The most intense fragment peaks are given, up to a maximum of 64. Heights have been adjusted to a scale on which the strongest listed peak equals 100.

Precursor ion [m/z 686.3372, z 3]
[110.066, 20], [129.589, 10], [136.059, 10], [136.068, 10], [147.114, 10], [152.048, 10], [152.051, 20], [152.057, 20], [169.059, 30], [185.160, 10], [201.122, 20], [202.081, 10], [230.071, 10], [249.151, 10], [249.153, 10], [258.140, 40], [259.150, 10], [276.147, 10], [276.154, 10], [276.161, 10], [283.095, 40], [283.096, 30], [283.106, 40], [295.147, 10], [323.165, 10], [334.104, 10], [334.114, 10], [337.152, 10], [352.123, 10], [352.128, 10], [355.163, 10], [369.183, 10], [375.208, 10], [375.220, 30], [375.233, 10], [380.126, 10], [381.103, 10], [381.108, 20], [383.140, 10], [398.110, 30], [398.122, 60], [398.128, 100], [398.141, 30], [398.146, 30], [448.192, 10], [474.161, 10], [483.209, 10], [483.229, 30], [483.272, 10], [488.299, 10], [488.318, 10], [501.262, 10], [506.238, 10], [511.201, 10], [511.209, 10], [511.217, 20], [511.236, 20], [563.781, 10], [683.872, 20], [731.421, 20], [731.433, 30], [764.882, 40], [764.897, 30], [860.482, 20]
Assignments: 147.114 (y1 +K), 276.154 (y2 +E), 375.220 (y3 +V), 488.299 (y4 +I), 731.433 (y7 +SGV), 860.482 (y8 +E), 764.882 (y13^2), 169.059 (b2-H2O), 283.106 (b3-H2O), 398.128 (b4-H2O), 511.217 (b5-H2O)
Interpretation: EGNDLYTEM(ox)KESGVIVEK (strong)
Mods: oxidation on M9 | Mass error: +11.0 ppm | Explained intensity: 29% | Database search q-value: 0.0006 | Precursor neutral mass: 2055.990 Da | Order not shown by the fragments: E1-L5, Y6-K10, S12-V14

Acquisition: Sampled organism(s): Chlamydomonas reinhardtii. Digest: trypsin. Analysis was carried out on TripleTOF 5600.